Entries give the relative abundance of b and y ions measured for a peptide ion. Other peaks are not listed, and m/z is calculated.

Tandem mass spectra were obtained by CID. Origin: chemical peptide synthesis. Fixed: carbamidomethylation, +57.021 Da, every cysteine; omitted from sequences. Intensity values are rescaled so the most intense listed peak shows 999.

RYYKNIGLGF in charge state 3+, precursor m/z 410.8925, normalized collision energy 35
    (166.086, 393) "y1"
    (223.108, 286) "y2"
    (242.121, 8) "b3++"
    (306.169, 42) "b4++"
    (320.172, 23) "b2"
    (336.192, 33) "y3"
    (363.190, 13) "b5++"
    (374.721, 29) "y7++"
    (393.213, 251) "y4"
    (419.732, 209) "b6++"
    (448.243, 98) "b7++"
    (456.253, 5) "y8++"
    (483.235, 50) "b3"
    (504.785, 794) "b8++"
    (506.297, 12) "y5"
    (533.296, 999) "b9++"
    (611.330, 28) "b4"
    (620.340, 37) "y6"
    (725.373, 1) "b5"
    (748.435, 4) "y7"
    (838.457, 6) "b6"
    (895.478, 1) "b7"

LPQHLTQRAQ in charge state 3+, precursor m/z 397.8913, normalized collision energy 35
    (147.076, 5) "y1"
    (211.144, 21) "b2"
    (218.114, 4) "y2"
    (238.634, 6) "b4++"
    (251.640, 3) "y4++"
    (295.176, 10) "b5++"
    (302.164, 12) "y5++"
    (339.203, 3) "b3"
    (345.700, 33) "b6++"
    (358.706, 21) "y6++"
    (374.215, 12) "y3"
    (409.730, 1) "b7++"
    (427.236, 24) "y7++"
    (476.262, 35) "b4"
    (487.780, 7) "b8++"
    (491.265, 83) "y8++"
    (502.273, 57) "y4"
    (523.299, 26) "b9++"
    (539.791, 999) "y9++"
    (589.346, 5) "b5"
    (603.321, 38) "y5"
    (716.405, 11) "y6"
    (818.452, 1) "b7"
    (853.464, 9) "y7"

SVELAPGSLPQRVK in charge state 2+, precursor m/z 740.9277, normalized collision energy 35
    (246.181, 2) "y2"
    (316.150, 71) "b3"
    (402.282, 22) "y3"
    (414.259, 9) "y7++"
    (429.234, 90) "b4"
    (491.296, 93) "y9++"
    (500.271, 95) "b5"
    (526.814, 44) "y10++"
    (530.341, 14) "y4"
    (583.356, 63) "y11++"
    (597.324, 20) "b6"
    (618.341, 33) "b12++"
    (627.394, 273) "y5"
    (647.878, 120) "y12++"
    (654.346, 32) "b7"
    (667.875, 44) "b13++"
    (697.412, 96) "y13++"
    (740.478, 1) "y6"
    (827.510, 36) "y7"
    (854.462, 47) "b9"
    (884.531, 55) "y8"
    (951.515, 6) "b10"
    (981.584, 999) "y9"
    (1052.621, 142) "y10"
    (1079.573, 2) "b11"
    (1165.705, 31) "y11"
    (1235.674, 22) "b12"
    (1294.748, 18) "y12"
    (1334.743, 43) "b13"

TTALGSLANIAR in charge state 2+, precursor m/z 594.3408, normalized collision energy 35
    (175.119, 48) "y1"
    (203.103, 37) "b2"
    (246.156, 135) "y2"
    (274.140, 168) "b3"
    (329.206, 4) "y6++"
    (359.240, 226) "y3"
    (387.224, 219) "b4"
    (401.233, 4) "y8++"
    (444.245, 71) "b5"
    (457.775, 27) "y9++"
    (473.283, 432) "y4"
    (493.293, 325) "y10++"
    (531.277, 54) "b6"
    (543.817, 21) "y11++"
    (544.320, 798) "y5"
    (644.361, 175) "b7"
    (657.404, 223) "y6"
    (715.398, 117) "b8"
    (744.436, 304) "y7"
    (801.458, 999) "y8"
    (829.441, 34) "b9"
    (914.542, 234) "y9"
    (942.525, 113) "b10"
    (985.579, 175) "y10"
    (1013.563, 79) "b11"
    (1086.627, 1) "y11"